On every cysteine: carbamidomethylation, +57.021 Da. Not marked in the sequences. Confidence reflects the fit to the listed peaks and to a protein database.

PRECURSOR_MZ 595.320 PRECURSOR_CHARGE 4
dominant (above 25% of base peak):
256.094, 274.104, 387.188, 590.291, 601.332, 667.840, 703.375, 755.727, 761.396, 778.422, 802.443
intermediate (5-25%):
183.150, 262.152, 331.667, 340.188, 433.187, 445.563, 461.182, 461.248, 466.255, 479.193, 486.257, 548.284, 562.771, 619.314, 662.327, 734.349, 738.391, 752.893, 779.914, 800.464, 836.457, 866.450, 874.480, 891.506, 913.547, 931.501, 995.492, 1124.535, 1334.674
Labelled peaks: [(183.150, "a2"), (262.152, "y2"), (340.188, "int(PLE)"), (445.563, "y11³⁺"), (548.284, "b5"), (562.771, "y9²⁺"), (601.332, "y5"), (619.314, "y10²⁺"), (662.327, "int(PAEHLN)"), (667.840, "y11²⁺"), (734.349, "int(PLEEQH)"), (738.391, "y6"), (752.893, "y12²⁺"), (755.727, "y19³⁺"), (866.450, "y7"), (874.480, "b8"), (995.492, "y8"), (1124.535, "y9"), (1334.674, "y11")]
Proposed sequence: IPAEHLNVK[+42.0106]PLEEQHPLESR (98%)
Modified residues: acetylation on K9
Formula: C105H168N30O33
Calculated monoisotopic mass: 2377.2390 Da
Share of listed intensity explained: 44%
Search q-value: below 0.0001
From protein: Oxysterol-binding protein homolog 4 (KES1, P35844)
Position in protein: 295-314
Taxon: Saccharomyces cerevisiae
Precursor neutral mass: 2377.251 Da

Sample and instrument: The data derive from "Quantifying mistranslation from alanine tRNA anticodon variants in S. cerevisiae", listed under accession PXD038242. The sample comes from Saccharomyces cerevisiae. Sample conditions: material: cells; medium: medium lacking leucine and uracil. The protease used was trypsin. Peptides were fragmented with HCD and the spectra were recorded on Orbitrap Eclipse.